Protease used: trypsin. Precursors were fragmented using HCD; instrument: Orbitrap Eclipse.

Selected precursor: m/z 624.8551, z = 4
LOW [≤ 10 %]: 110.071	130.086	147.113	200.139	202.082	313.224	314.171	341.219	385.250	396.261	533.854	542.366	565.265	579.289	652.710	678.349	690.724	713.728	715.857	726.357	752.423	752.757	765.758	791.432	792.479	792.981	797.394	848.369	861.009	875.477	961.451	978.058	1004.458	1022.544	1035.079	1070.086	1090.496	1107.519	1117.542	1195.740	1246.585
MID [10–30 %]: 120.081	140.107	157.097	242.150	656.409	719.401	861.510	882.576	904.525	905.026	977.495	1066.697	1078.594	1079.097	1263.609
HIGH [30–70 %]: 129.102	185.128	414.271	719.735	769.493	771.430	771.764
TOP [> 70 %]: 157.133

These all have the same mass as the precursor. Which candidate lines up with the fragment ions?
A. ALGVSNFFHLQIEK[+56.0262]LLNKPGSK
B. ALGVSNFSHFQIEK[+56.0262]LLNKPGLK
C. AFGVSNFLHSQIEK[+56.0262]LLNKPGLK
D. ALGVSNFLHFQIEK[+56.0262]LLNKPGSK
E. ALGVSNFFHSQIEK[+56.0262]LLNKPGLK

B fits best.

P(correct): 90%
Interpreted peaks: 110.071 Imm-H; 120.081 Imm-F; 129.102 y1-H2O; 130.086 y1-NH3; 147.113 y1; 157.097 internal-GV; 157.133 a2; 185.128 b2; 202.082 internal-SN; 242.150 b3; 313.224 a4; 314.171 internal-EK[+56.0262]; 341.219 b4; 385.250 y7 2+; 396.261 y4-H2O; 414.271 y4; 533.854 y9 2+; 542.366 y5; 656.409 y6; 715.857 b13 2+; 719.401 y18 3+; 719.735 y18 3+ M+1; 752.423 y19 3+; 752.757 y19 3+ M+1; 769.493 y7; 771.430 y20 3+; 771.764 y20 3+ M+1; 792.479 y13 2+; 792.981 y13 2+ M+1; 861.009 y14 2+; 861.510 y14 2+ M+1; 882.576 y8; 904.525 y15 2+; 905.026 y15 2+ M+1; 978.058 y16 2+; 1035.079 y17 2+; 1066.697 y9; 1070.086 y18-NH3 2+; 1078.594 y18 2+; 1079.097 y18 2+ M+1; 1195.740 y10